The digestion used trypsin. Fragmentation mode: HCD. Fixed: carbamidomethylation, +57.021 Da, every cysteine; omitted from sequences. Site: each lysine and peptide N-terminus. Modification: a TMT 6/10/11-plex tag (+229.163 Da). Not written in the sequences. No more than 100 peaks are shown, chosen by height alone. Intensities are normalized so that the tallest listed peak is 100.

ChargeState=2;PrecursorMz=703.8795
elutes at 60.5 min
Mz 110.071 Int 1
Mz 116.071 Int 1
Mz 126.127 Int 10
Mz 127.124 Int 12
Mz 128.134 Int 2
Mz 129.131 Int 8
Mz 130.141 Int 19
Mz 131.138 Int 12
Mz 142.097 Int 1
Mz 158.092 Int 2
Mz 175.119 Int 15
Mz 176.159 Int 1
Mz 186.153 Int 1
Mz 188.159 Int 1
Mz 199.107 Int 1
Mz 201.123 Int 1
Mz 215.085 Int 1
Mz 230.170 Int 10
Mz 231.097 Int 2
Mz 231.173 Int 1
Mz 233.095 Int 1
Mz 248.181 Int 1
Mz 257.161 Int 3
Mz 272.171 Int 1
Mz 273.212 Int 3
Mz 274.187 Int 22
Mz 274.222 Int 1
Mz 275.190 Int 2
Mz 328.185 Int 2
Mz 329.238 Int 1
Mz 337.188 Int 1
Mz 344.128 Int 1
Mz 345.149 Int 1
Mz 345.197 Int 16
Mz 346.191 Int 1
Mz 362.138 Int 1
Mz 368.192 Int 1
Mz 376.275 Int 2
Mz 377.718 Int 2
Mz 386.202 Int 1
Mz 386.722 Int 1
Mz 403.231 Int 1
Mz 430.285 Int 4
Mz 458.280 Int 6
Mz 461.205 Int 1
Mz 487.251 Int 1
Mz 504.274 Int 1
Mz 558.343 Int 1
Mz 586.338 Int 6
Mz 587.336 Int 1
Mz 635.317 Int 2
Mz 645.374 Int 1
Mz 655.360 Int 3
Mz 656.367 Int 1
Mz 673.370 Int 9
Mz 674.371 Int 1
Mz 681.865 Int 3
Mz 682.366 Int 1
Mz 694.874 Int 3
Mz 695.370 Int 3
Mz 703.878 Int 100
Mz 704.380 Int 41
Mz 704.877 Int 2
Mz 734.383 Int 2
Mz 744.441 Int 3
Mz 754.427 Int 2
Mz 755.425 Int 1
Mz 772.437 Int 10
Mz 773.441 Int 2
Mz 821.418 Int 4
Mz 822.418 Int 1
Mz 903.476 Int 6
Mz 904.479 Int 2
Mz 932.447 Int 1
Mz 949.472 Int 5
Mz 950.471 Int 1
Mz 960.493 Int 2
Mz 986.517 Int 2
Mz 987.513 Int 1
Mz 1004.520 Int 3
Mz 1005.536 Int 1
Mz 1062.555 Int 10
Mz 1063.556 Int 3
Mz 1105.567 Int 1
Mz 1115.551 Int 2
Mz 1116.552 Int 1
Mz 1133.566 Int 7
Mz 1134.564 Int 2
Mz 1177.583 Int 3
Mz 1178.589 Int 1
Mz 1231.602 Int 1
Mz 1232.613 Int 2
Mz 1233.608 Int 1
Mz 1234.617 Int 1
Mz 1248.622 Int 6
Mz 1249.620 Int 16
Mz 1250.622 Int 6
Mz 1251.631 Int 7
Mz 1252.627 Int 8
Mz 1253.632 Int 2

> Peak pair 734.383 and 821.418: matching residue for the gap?
The separation is 87.035, consistent with serine (S) at residue mass 87.032.

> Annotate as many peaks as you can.
175.119 y1 +R, 274.187 y2 +V, 403.231 y3 +E, 504.274 y4 +T, 635.317 y5 +M, 734.383 y6 +V, 821.418 y7 +S, 949.472 y8 +Q, 1062.555 y9 +I, 345.197 b1 +D, 458.280 b2 +I, 586.338 b3 +Q, 673.370 b4 +S, 772.437 b5 +V, 903.476 b6 +M, 1004.520 b7 +T, 1133.566 b8 +E, 158.092 y1-17, 257.161 y2-17, 386.202 y3-17, 487.251 y4-17, 932.447 y8-17, 655.360 b4-18, 754.427 b5-18, 986.517 b7-18, 1115.551 b8-18, 430.285 a2, 558.343 a3, 645.374 a4, 744.441 a5, 1105.567 a8, 694.874 prec-18^2+, 703.878 prec^2+, 215.085 internal MT-18, 231.097 internal TE, 233.095 internal MT, 344.128 internal MTE-18, 362.138 internal MTE, 461.205 internal VMTE, 230.170 whole tag, 126.127 reporter, 127.124 reporter, 128.134 reporter, 129.131 reporter, 130.141 reporter, 131.138 reporter, 231.173 whole tag isotope, 275.190 y2 isotope, 587.336 b3 isotope, 656.367 b4-18 isotope, 674.371 b4 isotope, 695.370 prec-18^2+ isotope, 704.380 prec^2+ isotope, 704.877 prec^2+ 2nd isotope, 755.425 b5-18 isotope, 773.441 b5 isotope, 822.418 y7 isotope, 904.479 b6 isotope, 950.471 y8 isotope, 987.513 b7-18 isotope, 1063.556 y9 isotope, 1116.552 b8-18 isotope, 1134.564 b8 isotope

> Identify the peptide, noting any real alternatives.
DIQSVMTEVR
Certainty: near certain
Not ruled out: none found

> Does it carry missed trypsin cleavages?
It has none.